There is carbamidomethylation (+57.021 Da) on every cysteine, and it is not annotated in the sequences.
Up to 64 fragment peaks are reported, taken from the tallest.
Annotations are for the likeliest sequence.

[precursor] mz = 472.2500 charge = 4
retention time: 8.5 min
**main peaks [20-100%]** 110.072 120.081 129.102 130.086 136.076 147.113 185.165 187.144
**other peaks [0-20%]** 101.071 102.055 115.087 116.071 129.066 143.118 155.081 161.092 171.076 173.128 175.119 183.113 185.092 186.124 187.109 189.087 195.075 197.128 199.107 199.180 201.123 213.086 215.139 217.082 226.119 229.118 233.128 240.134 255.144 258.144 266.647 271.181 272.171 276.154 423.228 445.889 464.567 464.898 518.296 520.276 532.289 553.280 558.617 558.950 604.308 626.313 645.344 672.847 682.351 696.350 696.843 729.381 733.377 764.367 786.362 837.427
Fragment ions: Imm-E at 102.055; Imm-H at 110.072; Imm-F at 120.081; y1-H2O at 129.102; y1-NH3 at 130.086; y1 at 147.113; a2 at 185.165; y2-H2O at 258.144; y2 at 276.154; y3 at 423.228; y12^3+ at 520.276; y13^3+ at 558.617; y13^3+ 13C at 558.950; y9^2+ at 604.308; y10^2+ at 672.847; y11^2+ at 729.381; y6 at 786.362; y13^2+ at 837.427
Likeliest peptide: VIDTLHRHKSEFFEK [90%]
Chemical formula: C86H132N24O24
Calculated mass: 1884.9846 Da
Precursor error: -7.3 ppm
Explained intensity: 48%
Species: Homo sapiens
Measured neutral mass: 1884.971 Da

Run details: Organism of origin: Homo sapiens. Sample details: material: peripheral blood mononuclear cells; treatment: untreated control; extract: cytoplasmic proteins; method: LC-MS/MS, Q Exactive. Protease: trypsin. Fragmentation mode: HCD.